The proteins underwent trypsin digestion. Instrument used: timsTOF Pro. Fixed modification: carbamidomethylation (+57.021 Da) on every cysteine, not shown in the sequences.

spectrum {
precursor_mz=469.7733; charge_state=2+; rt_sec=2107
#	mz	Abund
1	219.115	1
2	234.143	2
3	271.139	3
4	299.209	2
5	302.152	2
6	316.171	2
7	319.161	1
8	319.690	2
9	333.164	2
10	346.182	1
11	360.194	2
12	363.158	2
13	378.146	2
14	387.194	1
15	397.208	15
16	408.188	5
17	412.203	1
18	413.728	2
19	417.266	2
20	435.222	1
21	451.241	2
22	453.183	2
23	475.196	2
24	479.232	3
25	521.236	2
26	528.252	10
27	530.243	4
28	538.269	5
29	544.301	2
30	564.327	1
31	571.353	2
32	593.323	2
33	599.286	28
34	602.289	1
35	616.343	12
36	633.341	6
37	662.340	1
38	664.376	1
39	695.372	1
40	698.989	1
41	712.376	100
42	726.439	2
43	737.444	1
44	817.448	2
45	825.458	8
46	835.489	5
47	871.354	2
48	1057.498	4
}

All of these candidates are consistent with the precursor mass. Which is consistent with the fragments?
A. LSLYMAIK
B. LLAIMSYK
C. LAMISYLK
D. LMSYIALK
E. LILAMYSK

Answer: E

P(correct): 99%
Annotation: y2 at 234.14, internal-LAM at 316.17, y3 at 397.21, internal-AMYS at 453.18, internal-LAMY at 479.23, y4 at 528.25, y5 at 599.29, y6 at 712.38, y7 at 825.46